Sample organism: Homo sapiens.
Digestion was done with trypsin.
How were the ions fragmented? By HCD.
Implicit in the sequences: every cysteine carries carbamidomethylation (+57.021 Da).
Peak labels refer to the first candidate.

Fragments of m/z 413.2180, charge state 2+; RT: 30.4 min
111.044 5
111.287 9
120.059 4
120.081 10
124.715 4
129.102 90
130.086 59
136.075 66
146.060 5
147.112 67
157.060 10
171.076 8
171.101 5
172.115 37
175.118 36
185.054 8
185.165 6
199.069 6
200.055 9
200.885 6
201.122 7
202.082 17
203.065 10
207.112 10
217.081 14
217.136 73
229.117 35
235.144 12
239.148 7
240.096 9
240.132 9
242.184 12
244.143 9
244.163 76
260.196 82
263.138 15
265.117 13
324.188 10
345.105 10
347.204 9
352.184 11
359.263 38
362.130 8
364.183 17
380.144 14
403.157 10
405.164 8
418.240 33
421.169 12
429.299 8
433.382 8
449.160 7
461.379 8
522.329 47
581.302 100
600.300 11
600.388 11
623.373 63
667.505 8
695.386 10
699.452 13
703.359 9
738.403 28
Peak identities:
ion	m/z
y1	147.11
y2	260.20
y3	359.26
y4	522.33
y5	623.37
y6	738.40
b2	203.07
y1-18	129.10
y1-17	130.09
y2-18	242.18
b2-18	185.05
int(N[+0.9840]TY-18)	362.13
int(TYV)	364.18
int(N[+0.9840]TY)	380.14
imm. Y	136.08
Best hit: SN[+0.9840]TYVIK
Match probability: 99%
Molecular formula: C37H60N8O13; Matched intensity: 44%; Cleavages seen: 6 of 6; Organism: Homo sapiens; Precursor neutral mass: 824.421 Da; Order taken from the database: none